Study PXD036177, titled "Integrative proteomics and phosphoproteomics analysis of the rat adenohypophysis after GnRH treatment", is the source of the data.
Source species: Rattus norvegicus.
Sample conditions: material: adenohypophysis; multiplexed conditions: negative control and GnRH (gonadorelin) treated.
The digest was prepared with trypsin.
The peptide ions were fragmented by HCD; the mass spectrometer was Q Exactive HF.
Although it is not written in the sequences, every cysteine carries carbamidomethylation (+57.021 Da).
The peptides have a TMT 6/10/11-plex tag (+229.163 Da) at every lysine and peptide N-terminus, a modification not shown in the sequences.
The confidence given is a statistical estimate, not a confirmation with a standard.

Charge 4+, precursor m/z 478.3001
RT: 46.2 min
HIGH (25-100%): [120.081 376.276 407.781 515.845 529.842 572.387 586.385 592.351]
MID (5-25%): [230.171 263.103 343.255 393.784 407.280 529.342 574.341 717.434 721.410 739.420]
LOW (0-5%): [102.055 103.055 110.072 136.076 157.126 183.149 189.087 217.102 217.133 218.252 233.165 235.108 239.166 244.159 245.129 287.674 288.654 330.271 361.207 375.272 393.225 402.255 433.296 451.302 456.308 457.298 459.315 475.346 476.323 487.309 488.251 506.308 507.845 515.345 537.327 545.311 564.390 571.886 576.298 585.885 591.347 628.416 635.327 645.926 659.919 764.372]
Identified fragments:
376.276,y1 +K
239.166,y2 2+ +T
592.351,y3 +D
739.420,y4 +F
343.255,b1 +L
457.298,b2 +N
407.781,b3 2+ +K
456.308,b4 2+ +P
529.842,b5 2+ +F
586.385,b6 2+ +L
659.919,b7 2+ +F
717.434,b8 2+ +D
459.315,y2-H2O
574.341,y3-H2O
287.674,y3-H2O 2+
721.410,y4-H2O
361.207,y4-H2O 2+
217.133,internal PF-CO
235.108,internal FD-CO
245.129,internal PF
263.103,internal FD
120.081,imm F
230.171,tag ion
Best match: LNKPFLFDTK
Reliability: 0.99
Lower-ranked matches: none
Formula: C83[13C]12H151N16[15N]3O21 | Calculated mass: 1909.1646 Da | Precursor error: +3.5 ppm | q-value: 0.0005 | Measured neutral mass: 1909.171 Da | Order not shown by the fragments: none